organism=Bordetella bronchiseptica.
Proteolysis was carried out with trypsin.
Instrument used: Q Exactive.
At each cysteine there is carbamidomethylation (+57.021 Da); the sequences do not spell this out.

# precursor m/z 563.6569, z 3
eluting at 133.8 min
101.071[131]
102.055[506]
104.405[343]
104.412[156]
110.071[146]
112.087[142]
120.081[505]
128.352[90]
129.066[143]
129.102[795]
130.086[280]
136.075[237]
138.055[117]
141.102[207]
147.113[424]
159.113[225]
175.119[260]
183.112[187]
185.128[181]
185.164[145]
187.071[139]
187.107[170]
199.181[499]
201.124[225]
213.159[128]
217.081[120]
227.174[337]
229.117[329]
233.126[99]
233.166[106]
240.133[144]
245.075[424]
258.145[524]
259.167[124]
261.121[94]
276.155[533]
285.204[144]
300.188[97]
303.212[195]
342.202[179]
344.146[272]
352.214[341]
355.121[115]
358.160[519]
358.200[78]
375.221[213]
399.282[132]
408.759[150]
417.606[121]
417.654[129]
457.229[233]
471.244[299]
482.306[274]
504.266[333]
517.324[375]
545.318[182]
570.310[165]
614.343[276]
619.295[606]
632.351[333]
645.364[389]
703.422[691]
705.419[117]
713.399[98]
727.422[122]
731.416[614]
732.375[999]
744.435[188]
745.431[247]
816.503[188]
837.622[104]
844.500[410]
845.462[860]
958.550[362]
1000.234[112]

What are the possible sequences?
RKPYSVILLDEVEK - 0.99

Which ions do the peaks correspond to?
Imm-E (102.055), Imm-R-NH3 (112.087), y1-H2O (129.102), y1-NH3 (130.086), Imm-Y (136.075), y1 (147.113), y2-H2O (258.145), y2 (276.155), b2 (285.204), int(LLD) (342.202), int(DEV) (344.146), int(LDE) (358.160), y3-NH3 (358.200), y3 (375.221), int(LDEV) (457.229), int(LLDE) (471.244), y4 (504.266), a4 (517.324), b4 (545.318), b5-H2O (614.343), y5 (619.295), b5 (632.351), a6 (703.422), b6-H2O (713.399), b6 (731.416), y6 (732.375), a7 (816.503), b7 (844.500), y7 (845.462), y8 (958.550)

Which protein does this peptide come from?
Chaperone protein ClpB (clpB, Q7WHB6), residues 674 to 687.